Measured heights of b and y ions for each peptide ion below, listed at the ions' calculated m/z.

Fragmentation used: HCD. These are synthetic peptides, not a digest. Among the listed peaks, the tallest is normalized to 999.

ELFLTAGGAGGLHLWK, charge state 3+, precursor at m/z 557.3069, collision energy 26
147.113,134 y1
243.134,216 b2
333.192,82 y2
390.202,108 b3
405.735,37 y7(2+)
441.253,28 y8(2+)
446.276,37 y3
469.764,84 y9(2+)
498.275,457 y10(2+)
533.793,695 y11(2+)
583.335,50 y4
584.317,999 y12(2+)
640.859,384 y13(2+)
714.393,484 y14(2+)
753.441,41 y6
810.462,147 y7
881.499,29 y8
938.521,54 y9
995.542,135 y10
1066.579,58 y11
1167.627,33 y12

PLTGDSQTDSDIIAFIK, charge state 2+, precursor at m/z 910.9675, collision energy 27
147.113,527 y1
211.144,889 b2
260.197,291 y2
312.192,475 b3
407.265,458 y3
478.302,748 y4
484.240,775 b5
591.386,335 y5
699.331,277 b7
805.899,704 y15(2+)
906.529,301 y8
1021.556,357 y9
1122.604,999 y10
1230.548,551 b12
1337.695,717 y12
1610.791,339 y15

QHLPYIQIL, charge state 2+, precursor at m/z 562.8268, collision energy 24
132.102,110 y1
245.186,371 y2
266.125,39 b2
373.245,95 y3
376.708,107 b6(2+)
379.209,122 b3
440.737,695 b7(2+)
497.279,245 b8(2+)
639.325,150 b5
752.409,301 b6
880.468,999 b7
993.552,96 b8

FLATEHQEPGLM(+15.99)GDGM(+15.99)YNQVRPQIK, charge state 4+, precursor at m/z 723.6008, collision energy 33
147.113,289 y1
260.197,172 y2
261.160,999 b2
332.197,141 b3
370.742,19 y6(2+)
414.206,20 b7(2+)
433.245,21 b4
434.772,44 y7(2+)
478.727,37 b8(2+)
485.308,600 y4
491.793,105 y8(2+)
527.254,42 b9(2+)
555.764,149 b10(2+)
556.933,72 y14(3+)
573.325,208 y9(2+)
594.627,30 y15(3+)
612.306,81 b11(2+)
641.409,513 y5
645.985,496 y17(3+)
646.843,66 y10(2+)
675.353,458 y11(2+)
685.824,31 b12(2+)
699.346,137 b6
714.335,31 b13(2+)
732.867,127 y12(2+)
740.478,279 y6
761.378,661 y13(2+)
777.372,115 y20(3+)
827.405,286 b7
834.895,366 y14(2+)
868.536,168 y7
877.748,233 y23(3+)
878.069,288 b23(3+)
891.437,65 y15(2+)
915.443,58 y24(3+)
915.763,32 b24(3+)
919.948,80 y16(2+)
956.447,531 b8
968.474,313 y17(2+)
982.579,261 y8
1032.996,47 y18(2+)
1110.521,400 b10
1145.643,175 y9
1223.605,123 b11
1349.699,69 y11
1521.748,35 y13

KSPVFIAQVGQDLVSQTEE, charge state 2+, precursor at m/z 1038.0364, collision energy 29
148.060,215 y1
277.103,201 y2
378.151,664 y3
412.255,392 b4
506.209,246 y4
593.241,631 y5
635.843,393 b12(2+)
672.408,999 b6
692.385,257 b13(2+)
743.445,370 b7
871.504,450 b8
899.989,258 b17(2+)
970.572,776 b9
1155.652,308 b11
1482.832,622 b14

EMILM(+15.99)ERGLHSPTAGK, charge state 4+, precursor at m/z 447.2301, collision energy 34
147.113,999 y1
204.134,308 y2
237.140,334 y5(2+)
275.171,308 y3
280.656,78 y6(2+)
349.185,128 y7(2+)
376.219,251 y4
433.887,100 y12(3+)
471.582,485 y13(3+)
473.272,813 y5
509.277,213 y14(3+)
512.288,118 y10(2+)
545.275,77 b9(2+)
560.304,586 y6
576.810,162 y11(2+)
650.327,447 y12(2+)
697.363,110 y7
706.869,242 y13(2+)